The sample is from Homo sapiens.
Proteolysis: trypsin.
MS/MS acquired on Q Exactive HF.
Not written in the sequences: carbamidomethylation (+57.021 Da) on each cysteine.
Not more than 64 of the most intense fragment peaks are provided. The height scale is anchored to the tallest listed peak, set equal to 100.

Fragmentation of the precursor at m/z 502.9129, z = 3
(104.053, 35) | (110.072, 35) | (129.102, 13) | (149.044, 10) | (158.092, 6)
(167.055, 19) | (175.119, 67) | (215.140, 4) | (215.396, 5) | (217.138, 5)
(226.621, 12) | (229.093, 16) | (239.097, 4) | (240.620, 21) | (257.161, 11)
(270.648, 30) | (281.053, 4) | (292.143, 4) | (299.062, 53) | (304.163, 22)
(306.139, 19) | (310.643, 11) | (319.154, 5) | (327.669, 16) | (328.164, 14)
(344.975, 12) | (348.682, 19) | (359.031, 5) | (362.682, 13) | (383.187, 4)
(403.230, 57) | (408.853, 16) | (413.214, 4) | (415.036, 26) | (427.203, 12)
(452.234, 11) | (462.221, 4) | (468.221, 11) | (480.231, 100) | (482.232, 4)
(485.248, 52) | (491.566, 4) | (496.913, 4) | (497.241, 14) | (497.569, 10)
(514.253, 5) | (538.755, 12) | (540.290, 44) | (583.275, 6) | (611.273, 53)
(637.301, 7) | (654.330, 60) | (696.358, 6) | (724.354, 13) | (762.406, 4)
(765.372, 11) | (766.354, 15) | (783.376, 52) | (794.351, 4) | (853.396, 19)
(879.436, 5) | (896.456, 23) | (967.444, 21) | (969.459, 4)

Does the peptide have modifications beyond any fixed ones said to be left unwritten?
No, nothing to report.

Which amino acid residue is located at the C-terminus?
R (arginine).

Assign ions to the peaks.
480.231 [b4], 175.119 [y1], 654.330 [y5], 403.230 [y3], 611.273 [b5], 783.376 [y6], 540.290 [y4], 104.053 [M immonium], 110.072 [H immonium], 270.648 [y4^2], 896.456 [y7], 304.163 [y2], 240.620 [b4^2], 967.444 [b8], 306.139 [b5^2], 853.396 [b7], 327.669 [y5^2], 766.354 [y6-17], 497.241 [parent-17^3], 724.354 [b6], 362.682 [b6^2], 427.203 [b7^2], 452.234 [a4], 765.372 [y6-18], 637.301 [y5-17], 158.092 [y1-17], 583.275 [a5], 696.358 [a6], 514.253 [y8^2], 879.436 [y7-17], 319.154 [y5-17^2], 383.187 [y6-18^2], 462.221 [b4-18], 496.913 [parent-18^3], 482.232 [RGHM internal]

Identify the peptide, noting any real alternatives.
ERGHMLENHVER - near certain

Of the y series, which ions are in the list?
y1, y2, y3, y4, y5, y6, y7 and y8.